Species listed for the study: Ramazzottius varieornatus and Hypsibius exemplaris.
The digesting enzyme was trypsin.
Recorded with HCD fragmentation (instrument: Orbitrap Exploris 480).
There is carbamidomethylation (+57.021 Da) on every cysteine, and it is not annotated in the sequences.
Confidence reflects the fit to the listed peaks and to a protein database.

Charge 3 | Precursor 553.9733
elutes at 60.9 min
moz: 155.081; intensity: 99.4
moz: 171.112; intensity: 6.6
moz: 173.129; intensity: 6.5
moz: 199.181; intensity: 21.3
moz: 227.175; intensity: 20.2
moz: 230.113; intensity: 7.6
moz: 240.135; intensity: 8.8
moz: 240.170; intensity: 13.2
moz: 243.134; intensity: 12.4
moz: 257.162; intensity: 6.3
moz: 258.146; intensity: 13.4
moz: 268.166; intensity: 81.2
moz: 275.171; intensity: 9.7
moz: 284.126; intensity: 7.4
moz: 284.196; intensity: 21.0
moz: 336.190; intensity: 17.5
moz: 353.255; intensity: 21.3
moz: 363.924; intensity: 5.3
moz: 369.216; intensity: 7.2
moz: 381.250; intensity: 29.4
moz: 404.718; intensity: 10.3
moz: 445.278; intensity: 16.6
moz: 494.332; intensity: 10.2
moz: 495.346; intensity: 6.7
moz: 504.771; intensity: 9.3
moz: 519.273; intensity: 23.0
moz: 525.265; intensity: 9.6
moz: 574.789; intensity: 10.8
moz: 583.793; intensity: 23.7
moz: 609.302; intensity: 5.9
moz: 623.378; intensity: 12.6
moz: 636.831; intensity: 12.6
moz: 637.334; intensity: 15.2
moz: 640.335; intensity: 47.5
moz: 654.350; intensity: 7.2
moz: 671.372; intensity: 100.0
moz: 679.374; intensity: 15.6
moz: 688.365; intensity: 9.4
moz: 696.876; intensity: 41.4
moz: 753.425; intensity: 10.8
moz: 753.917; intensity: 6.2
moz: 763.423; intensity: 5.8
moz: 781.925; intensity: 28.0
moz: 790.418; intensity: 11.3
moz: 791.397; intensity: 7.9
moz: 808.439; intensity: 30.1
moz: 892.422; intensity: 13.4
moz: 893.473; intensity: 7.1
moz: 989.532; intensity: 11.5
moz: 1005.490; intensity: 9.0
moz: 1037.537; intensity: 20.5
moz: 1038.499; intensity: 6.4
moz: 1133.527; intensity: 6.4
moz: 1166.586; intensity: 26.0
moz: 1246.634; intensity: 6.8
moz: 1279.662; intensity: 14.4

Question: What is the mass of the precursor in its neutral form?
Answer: 1658.898 Da, where the mass equals 3 times (m/z − 1.00728).

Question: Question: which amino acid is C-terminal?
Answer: It is lysine (K).

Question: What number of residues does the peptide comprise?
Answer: The peptide is 15 residues long.

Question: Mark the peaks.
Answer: y2 (275.171), y4 (445.278), y6 (671.372), y6++ (336.190), y7 (808.439), y7++ (404.718), y9 (1037.537), y9++ (519.273), y10 (1166.586), y10++ (583.793), y11 (1279.662), y11++ (640.335), y12++ (696.876), y13++ (753.425), y14++ (781.925), b2 (155.081), b3 (268.166), b4 (381.250), b5 (494.332), b6 (623.378), b9 (989.532), b12++ (636.831), y2-H2O (257.162), y2-NH3 (258.146), y6-NH3 (654.350), y7-H2O (790.418), y7-NH3 (791.397), y10-H2O++ (574.789), y12-NH3++ (688.365), a3 (240.170), a4 (353.255), int. GL (171.112), int. LL-CO (199.181), int. LL (227.175), int. TQ (230.113), int. LE (243.134), int. PEG (284.126), int. GLL (284.196), int. PEGLQ (525.265), b12++ isotope (637.334)

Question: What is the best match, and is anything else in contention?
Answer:
  PGLLLETQHPEGLQK	0.99

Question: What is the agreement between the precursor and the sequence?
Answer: The m/z calculates to 553.9737, so the error is -0.7 ppm.